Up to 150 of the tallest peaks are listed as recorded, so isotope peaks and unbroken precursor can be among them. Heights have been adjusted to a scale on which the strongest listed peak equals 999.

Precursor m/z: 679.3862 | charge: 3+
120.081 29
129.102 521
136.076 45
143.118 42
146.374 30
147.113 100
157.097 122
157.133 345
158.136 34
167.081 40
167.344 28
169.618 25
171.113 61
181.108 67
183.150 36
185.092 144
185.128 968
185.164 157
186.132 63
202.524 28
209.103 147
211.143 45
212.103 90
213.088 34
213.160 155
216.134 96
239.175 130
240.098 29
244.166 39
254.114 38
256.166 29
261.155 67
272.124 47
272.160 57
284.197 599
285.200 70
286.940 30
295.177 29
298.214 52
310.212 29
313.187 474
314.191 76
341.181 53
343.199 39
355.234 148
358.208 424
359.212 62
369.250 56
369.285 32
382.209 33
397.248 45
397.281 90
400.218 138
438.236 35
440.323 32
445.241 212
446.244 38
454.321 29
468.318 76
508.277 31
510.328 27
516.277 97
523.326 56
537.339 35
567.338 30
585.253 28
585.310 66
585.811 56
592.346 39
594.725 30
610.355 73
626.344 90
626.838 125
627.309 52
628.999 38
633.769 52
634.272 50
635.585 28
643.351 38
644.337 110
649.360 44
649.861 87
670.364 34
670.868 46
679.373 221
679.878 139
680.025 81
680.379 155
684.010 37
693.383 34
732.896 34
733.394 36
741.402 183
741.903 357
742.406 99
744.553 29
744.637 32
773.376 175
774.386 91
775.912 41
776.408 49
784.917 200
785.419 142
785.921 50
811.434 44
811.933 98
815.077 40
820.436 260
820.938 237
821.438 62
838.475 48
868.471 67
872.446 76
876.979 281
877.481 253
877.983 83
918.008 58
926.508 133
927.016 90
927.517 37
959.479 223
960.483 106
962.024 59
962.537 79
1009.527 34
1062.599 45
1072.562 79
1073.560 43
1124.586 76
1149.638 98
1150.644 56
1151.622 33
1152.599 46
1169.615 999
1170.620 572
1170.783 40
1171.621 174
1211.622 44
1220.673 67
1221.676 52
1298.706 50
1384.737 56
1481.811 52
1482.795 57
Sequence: LAVLASPSKPISVEQASPNK (confidence 0.99)
Modifications: none
Molecular formula: C90H154N24O29
Theoretical neutral mass: 2035.1314 Da
Precursor error: +2.7 ppm
Share of listed intensity explained: 74%
Cleavages seen: 19 of 19
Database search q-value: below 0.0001
Precursor neutral mass: 2035.137 Da
Peak annotations: 147.113 = y1, 261.155 = y2, 358.208 = y3, 445.241 = y4, 516.277 = y5, 644.337 = y6, 773.376 = y7, 872.446 = y8, 959.479 = y9, 1072.562 = y10, 1169.615 = y11, 585.310 = y11 2+, 649.360 = y12 2+, 1384.737 = y13, 741.402 = y14 2+, 784.917 = y15 2+, 820.436 = y16 2+, 876.979 = y17 2+, 926.508 = y18 2+, 962.024 = y19 2+, 185.128 = b2, 284.197 = b3, 397.281 = b4, 468.318 = b5, 129.102 = y1-H2O, 341.181 = y3-NH3, 627.309 = y6-NH3, 1152.599 = y11-NH3, 775.912 = y15-H2O 2+, 776.408 = y15-NH3 2+, 811.434 = y16-H2O 2+, 868.471 = y17-NH3 2+, 537.339 = b6-H2O, 157.133 = a2, 369.285 = a4, 440.323 = a5, 143.118 = internal-AV-CO, 157.097 = internal-SP-CO, 167.081 = internal-SP-H2O, 171.113 = internal-AV, 183.150 = internal-PI-CO, 185.092 = internal-SP, 185.164 = internal-VL-CO, 211.143 = internal-PI, 212.103 = internal-PN, 213.160 = internal-VL, 216.134 = internal-SK, 254.114 = internal-SPS-H2O, 272.124 = internal-SPS, 272.160 = internal-LAS, 295.177 = internal-PSK-H2O, 313.187 = internal-PSK, 355.234 = internal-AVLA, 400.218 = internal-SPSK, 523.326 = internal-PSKPI, 610.355 = internal-PSKPIS, 158.136 = a2 isotope, 186.132 = b2 isotope, 285.200 = b3 isotope, 314.191 = internal-PSK isotope, 359.212 = y3 isotope, 446.244 = y4 isotope, 585.811 = y11 2+ isotope, 774.386 = y7 isotope, 785.419 = y15 2+ isotope, 785.921 = y15 2+ 2nd isotope, 820.938 = y16 2+ isotope, 821.438 = y16 2+ 2nd isotope, 877.481 = y17 2+ isotope, 877.983 = y17 2+ 2nd isotope, 927.016 = y18 2+ isotope, 927.517 = y18 2+ 2nd isotope, 960.483 = y9 isotope, 1073.560 = y10 isotope, 1170.620 = y11 isotope, 1171.621 = y11 2nd isotope

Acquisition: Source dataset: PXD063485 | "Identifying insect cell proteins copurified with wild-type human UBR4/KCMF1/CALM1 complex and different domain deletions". This one is from Trichoplusia ni. Sample conditions: strain: High Five cells; material: purified recombinant human UBR4/KCMF1/CALM1 complex with copurified insect proteins; extract: HisTrap affinity and size-exclusion purification. The digest was prepared with trypsin. MS2 spectra: HCD, acquired on Orbitrap Exploris 480.